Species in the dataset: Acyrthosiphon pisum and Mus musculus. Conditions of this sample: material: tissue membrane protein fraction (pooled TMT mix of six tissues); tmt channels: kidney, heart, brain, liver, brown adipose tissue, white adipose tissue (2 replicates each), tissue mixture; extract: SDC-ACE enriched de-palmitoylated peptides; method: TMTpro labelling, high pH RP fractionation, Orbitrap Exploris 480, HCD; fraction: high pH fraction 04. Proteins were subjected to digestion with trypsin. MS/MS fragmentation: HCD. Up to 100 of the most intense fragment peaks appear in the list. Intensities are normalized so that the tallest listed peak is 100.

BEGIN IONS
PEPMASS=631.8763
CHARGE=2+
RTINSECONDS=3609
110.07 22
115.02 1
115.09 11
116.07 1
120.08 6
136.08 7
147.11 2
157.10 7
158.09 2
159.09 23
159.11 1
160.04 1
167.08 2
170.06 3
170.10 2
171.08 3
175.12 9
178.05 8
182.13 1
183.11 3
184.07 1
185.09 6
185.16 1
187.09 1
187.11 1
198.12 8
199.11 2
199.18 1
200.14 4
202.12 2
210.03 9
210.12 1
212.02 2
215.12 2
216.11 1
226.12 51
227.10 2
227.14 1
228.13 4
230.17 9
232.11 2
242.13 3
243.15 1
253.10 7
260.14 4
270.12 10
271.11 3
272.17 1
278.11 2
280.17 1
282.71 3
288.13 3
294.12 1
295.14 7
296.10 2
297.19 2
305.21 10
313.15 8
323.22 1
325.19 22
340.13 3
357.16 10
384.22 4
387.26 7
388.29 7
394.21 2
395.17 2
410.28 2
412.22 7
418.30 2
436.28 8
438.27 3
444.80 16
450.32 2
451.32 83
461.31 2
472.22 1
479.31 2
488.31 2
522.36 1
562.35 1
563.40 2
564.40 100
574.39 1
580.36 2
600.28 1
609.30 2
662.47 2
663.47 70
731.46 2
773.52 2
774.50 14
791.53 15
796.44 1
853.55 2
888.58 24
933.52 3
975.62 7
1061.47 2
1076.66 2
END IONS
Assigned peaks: y1 at 451.32; y2 at 564.40; y3 at 663.47; y4 at 791.53; y5 at 888.58; y5^2+ at 444.80; y6 at 975.62; y6^2+ at 488.31; y7 at 1076.66; b2 at 288.13; b4 at 472.22; b5 at 600.28; y4-H2O at 773.52; y4-NH3 at 774.50; y5-NH3^2+ at 436.28; y6-H2O^2+ at 479.31; b2-H2O at 270.12; b3-H2O at 357.16; a2 at 260.14; internal SP-CO at 157.10; internal SP-H2O at 167.08; internal SP at 185.09; internal PQ-CO at 198.12; internal QV-CO at 200.14; internal PQ at 226.12; internal QV at 228.13; internal SPQ-H2O at 295.14; internal SPQ at 313.15; internal PQV at 325.19; internal SPQV at 412.22; internal PQVI at 438.27; Imm-W at 159.09; tag ion at 305.21
Proposed sequence: WTSPQVIK[+304.2071] (0.99)
Molecular formula: C53[13C]7H96N12[15N]2O15 | Theoretical neutral mass: 1261.7355 Da | Explained intensity: 72% | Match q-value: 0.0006 | Source protein: Delta-1-pyrroline-5-carboxylate dehydrogenase, mitochondrial (Aldh4a1, Q8CHT0) | Organism: Mus musculus | Precursor neutral mass: 1261.738 Da | Residues whose order the peaks leave open: none